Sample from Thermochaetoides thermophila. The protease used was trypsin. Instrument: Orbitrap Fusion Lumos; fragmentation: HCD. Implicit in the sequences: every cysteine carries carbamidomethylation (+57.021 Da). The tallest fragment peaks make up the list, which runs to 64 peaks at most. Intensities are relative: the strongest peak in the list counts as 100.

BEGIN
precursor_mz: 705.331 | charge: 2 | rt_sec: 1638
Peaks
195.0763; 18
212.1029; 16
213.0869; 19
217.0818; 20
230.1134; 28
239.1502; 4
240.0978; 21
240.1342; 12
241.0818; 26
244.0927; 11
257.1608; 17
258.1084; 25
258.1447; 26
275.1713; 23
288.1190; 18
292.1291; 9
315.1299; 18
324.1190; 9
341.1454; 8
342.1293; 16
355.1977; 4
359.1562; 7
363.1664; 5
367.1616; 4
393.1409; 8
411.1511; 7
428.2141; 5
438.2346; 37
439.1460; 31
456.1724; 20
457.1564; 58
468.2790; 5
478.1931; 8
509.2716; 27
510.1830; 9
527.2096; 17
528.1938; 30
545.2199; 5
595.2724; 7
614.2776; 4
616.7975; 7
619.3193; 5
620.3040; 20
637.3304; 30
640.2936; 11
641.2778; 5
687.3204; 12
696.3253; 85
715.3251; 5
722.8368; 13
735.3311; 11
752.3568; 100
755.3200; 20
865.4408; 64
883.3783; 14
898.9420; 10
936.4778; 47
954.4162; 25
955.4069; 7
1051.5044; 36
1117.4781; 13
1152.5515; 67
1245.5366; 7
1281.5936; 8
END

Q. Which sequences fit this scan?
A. QETDAIDQAYQK
Reliability: 99%
Other candidates: -

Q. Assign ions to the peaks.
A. 217.0818 internal TD, 230.1134 a2, 240.0978 b2-H2O, 241.0818 b2-NH3, 244.0927 internal DQ, 257.1608 y2-H2O, 258.1084 b2, 258.1447 y2-NH3, 275.1713 y2, 288.1190 internal TDA, 292.1291 internal YQ, 315.1299 internal DQA, 341.1454 b3-H2O, 342.1293 b3-NH3, 359.1562 b3, 363.1664 internal QAY, 428.2141 internal AIDQ, 438.2346 y3, 456.1724 b4-H2O, 457.1564 b4-NH3, 478.1931 internal DQAY, 509.2716 y4, 527.2096 b5-H2O, 528.1938 b5-NH3, 545.2199 b5, 620.3040 y5-NH3, 637.3304 y5, 640.2936 b6-H2O, 641.2778 b6-NH3, 696.3253 precursor-H2O++, 735.3311 y6-NH3, 752.3568 y6, 755.3200 b7-H2O, 865.4408 y7, 883.3783 b8-H2O, 936.4778 y8, 954.4162 b9-H2O, 955.4069 b9-NH3, 1051.5044 y9, 1117.4781 b10-H2O, 1152.5515 y10, 1245.5366 b11-H2O, 1281.5936 y11